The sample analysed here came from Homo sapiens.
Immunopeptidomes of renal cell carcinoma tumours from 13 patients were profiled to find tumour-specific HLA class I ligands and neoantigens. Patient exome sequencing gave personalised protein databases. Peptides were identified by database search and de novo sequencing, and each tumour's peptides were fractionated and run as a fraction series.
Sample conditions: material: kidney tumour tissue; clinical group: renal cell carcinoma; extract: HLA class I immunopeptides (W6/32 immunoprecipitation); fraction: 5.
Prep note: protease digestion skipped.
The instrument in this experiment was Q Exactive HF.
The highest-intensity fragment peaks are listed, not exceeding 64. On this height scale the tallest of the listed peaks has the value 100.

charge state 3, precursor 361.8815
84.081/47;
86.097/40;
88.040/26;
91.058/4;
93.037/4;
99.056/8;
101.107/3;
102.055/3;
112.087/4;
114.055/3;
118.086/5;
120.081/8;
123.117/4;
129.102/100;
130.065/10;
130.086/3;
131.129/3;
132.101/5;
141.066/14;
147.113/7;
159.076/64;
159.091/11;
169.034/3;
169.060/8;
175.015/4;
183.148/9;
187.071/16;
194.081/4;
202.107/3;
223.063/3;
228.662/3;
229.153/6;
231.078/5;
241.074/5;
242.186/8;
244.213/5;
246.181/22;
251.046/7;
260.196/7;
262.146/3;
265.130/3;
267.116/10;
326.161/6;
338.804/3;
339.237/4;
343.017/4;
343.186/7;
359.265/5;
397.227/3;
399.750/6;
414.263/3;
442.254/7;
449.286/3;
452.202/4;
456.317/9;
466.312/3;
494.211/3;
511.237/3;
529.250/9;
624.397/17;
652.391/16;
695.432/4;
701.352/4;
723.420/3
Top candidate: DAWRVPLKV (0.99)
Modifications: none; Elemental formula: C51H82N14O12; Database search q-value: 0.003; From protein: PAX-interacting protein 1 (PAXIP1, Q6ZW49); Protein positions: 812-820; Residues the ladder does not order: D1-A2, W3-R4
Peak labels:
  118.086 y1
  246.181 y2
  359.265 y3
  456.317 y4
  228.662 y4^2
  449.286 y7^2
  187.071 b2
  529.250 b4
  265.130 b4^2
  229.153 y2-17
  169.060 b2-18
  511.237 b4-18
  88.040 a1
  159.076 a2
  339.237 int PLK
  442.254 int WRV
  466.312 int RVPL
  84.081 imm K-17
  86.097 imm L/I
  101.107 imm K
  112.087 imm R-17
  159.091 imm W